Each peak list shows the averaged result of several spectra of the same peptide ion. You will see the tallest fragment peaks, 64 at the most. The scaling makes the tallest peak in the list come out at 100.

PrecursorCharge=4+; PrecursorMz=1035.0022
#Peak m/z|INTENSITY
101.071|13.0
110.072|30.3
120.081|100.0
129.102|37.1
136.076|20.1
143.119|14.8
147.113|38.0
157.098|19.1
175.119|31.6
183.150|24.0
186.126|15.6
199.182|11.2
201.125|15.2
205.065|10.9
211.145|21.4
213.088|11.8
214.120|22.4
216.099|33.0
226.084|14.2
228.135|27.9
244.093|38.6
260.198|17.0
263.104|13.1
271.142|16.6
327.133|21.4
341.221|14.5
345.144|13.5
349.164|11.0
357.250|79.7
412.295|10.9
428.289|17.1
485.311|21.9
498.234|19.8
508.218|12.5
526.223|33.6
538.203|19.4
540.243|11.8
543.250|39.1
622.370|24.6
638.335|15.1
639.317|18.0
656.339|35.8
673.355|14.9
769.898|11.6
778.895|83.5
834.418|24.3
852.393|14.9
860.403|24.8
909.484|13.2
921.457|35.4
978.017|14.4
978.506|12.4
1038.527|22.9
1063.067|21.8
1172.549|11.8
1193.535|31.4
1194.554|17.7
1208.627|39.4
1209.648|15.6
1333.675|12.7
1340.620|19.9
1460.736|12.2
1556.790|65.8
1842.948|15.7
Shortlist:
- VGGGSNAIGM(+15.99)FADFIN(+0.98)ETDVGLIGVEPGGHGIETGEHGAPLK (confidence 99%)
Matched intensity: 75%
Backbone bonds with an ion: 22 of 41
Order not shown by the fragments: V1-G2, S5-A7, G9-M10, F11-D13, I15-V20, G21-L22, G24-E26, P27-G29, G31-I32, T34-E36
Assigned peaks:
110.072	imm(H)
120.081	imm(F)
129.102	a2
147.113	y1
157.098	b2
183.150	int. PL-CO
186.126	a3
205.065	int. GM(+15.99)
211.145	int. PL
214.120	b3
260.198	y2
263.104	int. DF
271.142	b4
341.221	int. GLIG
349.164	int. PGGH
357.250	y3
428.289	y4
485.311	y5
526.223	b7-NH3
543.250	b7
622.370	y6
638.335	b8-H2O
639.317	b8-NH3
656.339	b8
673.355	y13 2+
769.898	y16-H2O 2+
778.895	y16 2+
834.418	y17-H2O 2+
860.403	b10
909.484	y9
921.457	y19 2+
978.017	y20 2+
978.506	y20 2+ isotope
1038.527	y10
1063.067	y22 2+
1193.535	b13
1194.554	b13 isotope
1208.627	y12
1209.648	y12 isotope
1333.675	y27-H2O 2+
1340.620	b14
1556.790	y16

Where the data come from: organism=Escherichia coli. Fragmentation by HCD.